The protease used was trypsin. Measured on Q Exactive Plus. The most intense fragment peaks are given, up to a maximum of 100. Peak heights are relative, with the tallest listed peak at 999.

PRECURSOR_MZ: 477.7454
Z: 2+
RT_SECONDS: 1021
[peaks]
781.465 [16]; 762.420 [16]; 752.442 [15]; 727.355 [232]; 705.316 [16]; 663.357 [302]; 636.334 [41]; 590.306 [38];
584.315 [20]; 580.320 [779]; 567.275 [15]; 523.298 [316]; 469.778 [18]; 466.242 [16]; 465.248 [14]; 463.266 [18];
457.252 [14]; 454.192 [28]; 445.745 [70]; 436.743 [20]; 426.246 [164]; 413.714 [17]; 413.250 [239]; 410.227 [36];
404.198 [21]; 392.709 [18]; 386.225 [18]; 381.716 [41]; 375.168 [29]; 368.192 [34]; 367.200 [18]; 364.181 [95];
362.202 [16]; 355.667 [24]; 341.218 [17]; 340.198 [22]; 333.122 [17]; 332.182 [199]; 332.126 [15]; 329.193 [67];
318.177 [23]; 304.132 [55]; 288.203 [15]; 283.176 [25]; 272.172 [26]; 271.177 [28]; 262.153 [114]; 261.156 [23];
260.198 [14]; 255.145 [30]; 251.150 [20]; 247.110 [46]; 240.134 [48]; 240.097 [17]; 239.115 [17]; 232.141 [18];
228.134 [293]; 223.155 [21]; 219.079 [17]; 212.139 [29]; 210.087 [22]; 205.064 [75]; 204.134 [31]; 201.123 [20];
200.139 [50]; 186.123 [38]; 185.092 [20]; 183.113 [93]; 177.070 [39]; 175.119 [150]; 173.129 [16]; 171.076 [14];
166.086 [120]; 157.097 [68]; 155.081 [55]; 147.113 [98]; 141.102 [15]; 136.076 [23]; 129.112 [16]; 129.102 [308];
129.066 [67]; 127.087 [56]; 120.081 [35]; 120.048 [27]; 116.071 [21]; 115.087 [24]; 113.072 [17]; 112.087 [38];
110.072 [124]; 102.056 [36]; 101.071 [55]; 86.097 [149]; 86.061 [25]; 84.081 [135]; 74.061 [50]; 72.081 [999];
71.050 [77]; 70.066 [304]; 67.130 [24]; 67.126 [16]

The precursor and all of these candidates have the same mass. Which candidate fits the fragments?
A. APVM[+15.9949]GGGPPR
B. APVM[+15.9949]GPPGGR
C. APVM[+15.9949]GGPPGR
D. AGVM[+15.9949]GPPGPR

D: AGVM[+15.9949]GPPGPR. Matched b and y ions by option: 3 for A, 2 for B, 4 for C and 13 for D.

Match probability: 0.99
Ions assigned: 70.066 -> Imm-P | 72.081 -> Imm-V | 101.071 -> a2 | 112.087 -> Imm-R-NH3 | 127.087 -> internal GP-CO | 129.066 -> b2 | 129.102 -> internal GV-CO | 129.112 -> Imm-R | 155.081 -> internal GP | 157.097 -> internal GV | 175.119 -> y1 | 177.070 -> internal M[+15.9949]G-CO | 200.139 -> a3 | 205.064 -> internal M[+15.9949]G | 228.134 -> b3 | 247.110 -> internal VM[+15.9949] | 255.145 -> y2-NH3 | 262.153 -> y5 2+ | 272.172 -> y2 | 304.132 -> internal GVM[+15.9949] | 329.193 -> y3 | 332.182 -> y7-CH4SO 2+ | 355.667 -> y7-NH3 2+ | 364.181 -> y7 2+ | 368.192 -> b5-CH4SO | 375.168 -> b4 | 381.716 -> y8-CH4SO 2+ | 413.714 -> y8 2+ | 426.246 -> y4 | 445.745 -> prec-CH4SO 2+ | 465.248 -> b6-CH4SO | 523.298 -> y5 | 580.320 -> y6 | 663.357 -> y7-CH4SO | 727.355 -> y7